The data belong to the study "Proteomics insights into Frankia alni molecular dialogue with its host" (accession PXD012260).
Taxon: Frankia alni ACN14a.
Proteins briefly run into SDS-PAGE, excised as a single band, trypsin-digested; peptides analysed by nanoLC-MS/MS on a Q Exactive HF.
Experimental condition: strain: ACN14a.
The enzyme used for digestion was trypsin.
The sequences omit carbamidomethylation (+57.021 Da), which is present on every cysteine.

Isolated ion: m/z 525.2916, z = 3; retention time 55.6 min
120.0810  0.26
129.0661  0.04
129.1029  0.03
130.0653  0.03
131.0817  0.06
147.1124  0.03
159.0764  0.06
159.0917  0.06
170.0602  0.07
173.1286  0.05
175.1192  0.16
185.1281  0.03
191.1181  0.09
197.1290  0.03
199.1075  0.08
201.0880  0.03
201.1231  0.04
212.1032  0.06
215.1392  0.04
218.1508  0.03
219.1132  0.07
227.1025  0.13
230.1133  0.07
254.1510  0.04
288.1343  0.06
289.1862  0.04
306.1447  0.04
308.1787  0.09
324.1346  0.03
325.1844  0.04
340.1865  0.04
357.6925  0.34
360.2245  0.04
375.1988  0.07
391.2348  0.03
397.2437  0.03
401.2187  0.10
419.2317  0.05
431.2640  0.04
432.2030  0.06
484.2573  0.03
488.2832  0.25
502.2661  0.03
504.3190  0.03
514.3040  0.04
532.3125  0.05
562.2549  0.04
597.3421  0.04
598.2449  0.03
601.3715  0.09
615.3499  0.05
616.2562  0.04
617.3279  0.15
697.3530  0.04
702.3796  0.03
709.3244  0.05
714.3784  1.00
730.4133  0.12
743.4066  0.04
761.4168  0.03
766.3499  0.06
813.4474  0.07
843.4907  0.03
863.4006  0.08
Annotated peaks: 175.1192 is y1 +R, 375.1988 is y3 +AE, 488.2832 is y4 +L, 617.3279 is y5 +E, 714.3784 is y6 +P, 357.6925 is y6 2+, 813.4474 is y7 +V, 219.1132 is b2 +FA, 306.1447 is b3 +S, 419.2317 is b4 +I, 532.3125 is b5 +L, 761.4168 is b7 +TQ, 697.3530 is y6-NH3, 288.1343 is b3-H2O, 401.2187 is b4-H2O, 514.3040 is b5-H2O, 615.3499 is b6-H2O, 743.4066 is b7-H2O, 191.1181 is a2, 391.2348 is a4, 504.3190 is a5, 131.0817 is int. AS-CO, 159.0764 is int. AS, 173.1286 is int. SI-CO, 185.1281 is int. LA, 197.1290 is int. VP, 199.1075 is int. PE-CO, 201.0880 is int. AE, 201.1231 is int. SI, 212.1032 is int. TQ-H2O, 215.1392 is int. LT, 227.1025 is int. PE, 230.1133 is int. TQ, 325.1844 is int. QVP, 340.1865 is int. PEL, 120.0810 is F immonium
Match: FASILTQVPELAER [very strong, 99%]
Calculated monoisotopic mass: 1572.8512 Da
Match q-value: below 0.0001
From protein: Aminotransferase (aspC, Q0RRT8)
Position in protein: 217-230
Protein's organism: Frankia alni
Precursor neutral mass: 1572.853 Da